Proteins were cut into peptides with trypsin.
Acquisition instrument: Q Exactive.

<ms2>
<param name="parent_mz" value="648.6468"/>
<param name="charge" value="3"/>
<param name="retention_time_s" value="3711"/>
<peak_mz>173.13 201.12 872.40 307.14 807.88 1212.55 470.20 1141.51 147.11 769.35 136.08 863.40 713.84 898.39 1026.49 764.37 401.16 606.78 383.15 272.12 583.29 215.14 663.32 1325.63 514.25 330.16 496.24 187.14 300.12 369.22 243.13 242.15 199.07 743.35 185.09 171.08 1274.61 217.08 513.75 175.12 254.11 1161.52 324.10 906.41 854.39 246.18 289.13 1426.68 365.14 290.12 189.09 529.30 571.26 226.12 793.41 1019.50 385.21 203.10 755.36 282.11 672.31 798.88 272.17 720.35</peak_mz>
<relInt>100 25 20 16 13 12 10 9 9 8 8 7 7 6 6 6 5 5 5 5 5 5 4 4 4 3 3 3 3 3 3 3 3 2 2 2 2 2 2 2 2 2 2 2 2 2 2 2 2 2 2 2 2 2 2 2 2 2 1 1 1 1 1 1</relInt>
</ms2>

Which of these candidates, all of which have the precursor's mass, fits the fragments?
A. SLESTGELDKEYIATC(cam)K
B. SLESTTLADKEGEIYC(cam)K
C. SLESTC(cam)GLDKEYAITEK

Option B: SLESTTLADKEGEIYC(cam)K. Matching the b and y ions to the spectrum gives 10 for A, 21 for B and 8 for C.

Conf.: firm
What each peak is: immonium Y at 136.08 | y1 at 147.11 | internal-ST-H2O at 171.08 | a2 at 173.13 | internal-TT-H2O at 185.09 | internal-TL-CO at 187.14 | internal-ST at 189.09 | internal-ES-H2O at 199.07 | b2 at 201.12 | internal-TT at 203.10 | internal-TL at 215.14 | internal-ES at 217.08 | internal-LE at 243.13 | y2-H2O at 289.13 | y2-NH3 at 290.12 | y2 at 307.14 | internal-YC(cam) at 324.10 | b3 at 330.16 | y3 at 470.20 | y8^2 at 513.75 | y9^2 at 571.26 | y4 at 583.29 | y10^2 at 606.78 | y11^2 at 663.32 | b13-H2O^2 at 672.31 | y12^2 at 713.84 | y13-H2O^2 at 755.36 | y13^2 at 764.37 | y6 at 769.35 | y14-H2O^2 at 798.88 | y14^2 at 807.88 | y15-H2O^2 at 863.40 | y15^2 at 872.40 | y7 at 898.39 | y8 at 1026.49 | y9 at 1141.51 | y10 at 1212.55 | y11 at 1325.63 | y12 at 1426.68